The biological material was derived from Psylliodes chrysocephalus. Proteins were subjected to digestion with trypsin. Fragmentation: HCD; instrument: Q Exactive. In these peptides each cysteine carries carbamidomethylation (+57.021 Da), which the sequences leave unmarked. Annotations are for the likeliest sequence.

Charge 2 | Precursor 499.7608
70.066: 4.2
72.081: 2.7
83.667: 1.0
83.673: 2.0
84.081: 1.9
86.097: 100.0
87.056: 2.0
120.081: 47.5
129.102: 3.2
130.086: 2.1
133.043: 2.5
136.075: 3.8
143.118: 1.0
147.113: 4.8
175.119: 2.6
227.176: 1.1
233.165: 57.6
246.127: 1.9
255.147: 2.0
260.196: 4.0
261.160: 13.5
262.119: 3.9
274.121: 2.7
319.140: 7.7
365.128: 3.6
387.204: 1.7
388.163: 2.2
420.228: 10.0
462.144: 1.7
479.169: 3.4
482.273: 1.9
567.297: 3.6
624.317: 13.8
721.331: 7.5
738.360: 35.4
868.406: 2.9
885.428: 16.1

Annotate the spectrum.
K-NH3 immonium	84.081
L/I immonium	86.097
N immonium	87.056
F immonium	120.081
y1-H2O+	129.102
y1-NH3+	130.086
C(cam) immonium	133.043
y1+	147.113
a2+	233.165
int. CL-CO	246.127
y2+	260.196
b2+	261.160
int. FN	262.119
int. CL	274.121
int. FNG	319.140
int. GFC	365.128
y3+	420.228
int. NGFC	479.169
y4+	567.297
y5+	624.317
y6-NH3+	721.331
y6+	738.360
y7-NH3+	868.406
y7+	885.428

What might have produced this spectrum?
#1 IFNGFCLK (near certain, 99%)